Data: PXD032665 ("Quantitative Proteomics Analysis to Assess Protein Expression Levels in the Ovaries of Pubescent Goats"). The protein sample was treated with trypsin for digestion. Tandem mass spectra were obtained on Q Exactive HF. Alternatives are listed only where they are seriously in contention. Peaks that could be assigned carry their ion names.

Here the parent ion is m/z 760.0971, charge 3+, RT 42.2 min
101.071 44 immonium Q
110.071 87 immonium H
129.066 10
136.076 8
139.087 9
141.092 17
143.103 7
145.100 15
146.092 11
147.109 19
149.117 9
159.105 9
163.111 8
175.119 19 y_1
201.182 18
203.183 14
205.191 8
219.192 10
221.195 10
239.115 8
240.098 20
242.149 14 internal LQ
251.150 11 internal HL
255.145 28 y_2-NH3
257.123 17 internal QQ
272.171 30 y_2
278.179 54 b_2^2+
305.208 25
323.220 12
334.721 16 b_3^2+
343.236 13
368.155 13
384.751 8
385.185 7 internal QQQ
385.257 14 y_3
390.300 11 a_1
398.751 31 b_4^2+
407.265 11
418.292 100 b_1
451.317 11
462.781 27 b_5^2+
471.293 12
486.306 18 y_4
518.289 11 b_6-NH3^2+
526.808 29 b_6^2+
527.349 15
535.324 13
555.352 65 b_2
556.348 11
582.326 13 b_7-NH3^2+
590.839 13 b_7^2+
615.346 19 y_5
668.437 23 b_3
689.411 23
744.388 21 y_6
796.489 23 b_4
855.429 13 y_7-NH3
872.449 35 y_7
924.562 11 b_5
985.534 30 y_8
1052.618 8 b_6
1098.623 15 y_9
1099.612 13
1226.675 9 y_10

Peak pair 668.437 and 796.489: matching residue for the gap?
The step is 128.052; glutamine (Q) has residue mass 128.059 and matches it.

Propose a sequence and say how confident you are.
[iTRAQ8plex]-IHLQQQQLLQEETLPR, 0.99

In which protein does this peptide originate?
LIM domain-containing protein 1 (LIMD1, A0A452F0Y1), residues 55 to 70; the same sequence is also encoded elsewhere (other genes: 1).

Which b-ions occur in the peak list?
b1, b2, b3, b4, b5, b6 and b7.

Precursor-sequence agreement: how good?
Error in ppm: -2.3 (calculated m/z 760.0989).